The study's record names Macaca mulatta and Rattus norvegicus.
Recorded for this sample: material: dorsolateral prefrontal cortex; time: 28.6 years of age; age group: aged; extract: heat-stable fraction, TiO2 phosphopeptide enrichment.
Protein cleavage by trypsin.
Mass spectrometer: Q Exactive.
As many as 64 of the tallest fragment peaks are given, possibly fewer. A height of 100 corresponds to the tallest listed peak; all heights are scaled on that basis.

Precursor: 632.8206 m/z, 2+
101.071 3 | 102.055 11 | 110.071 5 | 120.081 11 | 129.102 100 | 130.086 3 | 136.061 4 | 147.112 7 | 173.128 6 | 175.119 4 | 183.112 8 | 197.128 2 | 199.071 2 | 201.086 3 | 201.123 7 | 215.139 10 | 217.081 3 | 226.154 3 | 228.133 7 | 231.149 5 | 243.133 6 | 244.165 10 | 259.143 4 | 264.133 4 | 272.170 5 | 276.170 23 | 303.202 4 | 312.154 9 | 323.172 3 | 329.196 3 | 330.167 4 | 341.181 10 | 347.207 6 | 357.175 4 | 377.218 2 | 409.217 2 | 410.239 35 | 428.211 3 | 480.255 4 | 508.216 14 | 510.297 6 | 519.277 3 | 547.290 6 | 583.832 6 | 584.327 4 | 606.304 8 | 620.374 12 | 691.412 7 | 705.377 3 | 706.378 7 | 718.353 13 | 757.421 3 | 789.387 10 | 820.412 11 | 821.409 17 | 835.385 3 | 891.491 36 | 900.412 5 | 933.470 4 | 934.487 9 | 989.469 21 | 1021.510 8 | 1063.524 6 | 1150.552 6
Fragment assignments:
E immonium	102.055
F immonium	120.081
y_1-H2O+	129.102
y_1-NH3+	130.086
y_1+	147.112
AE internal	201.086
y_2-H2O+	226.154
y_2+	244.165
b_2-NH3+	259.143
b_2+	276.170
b_3-H2O+	329.196
b_3+	347.207
y_4-H3PO4+	410.239
y_4+	508.216
y_10-H3PO4++	510.297
b_5+	547.290
prec-H3PO4++	583.832
y_6-H3PO4+	620.374
y_7-H3PO4+	691.412
y_6+	718.353
b_7+	757.421
y_7+	789.387
y_9-H3PO4+	891.491
y_9+	989.469
Leading candidate: FKAEAPLPS(ph)PK
Est. probability: 0.99
Next best: none close
Chemical formula: C56H90N13O18P; Mass error: +0.2 ppm; Matched intensity: 62%; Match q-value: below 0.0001; Stretches of unproven order: F1-K2, P6-L7, P8-S9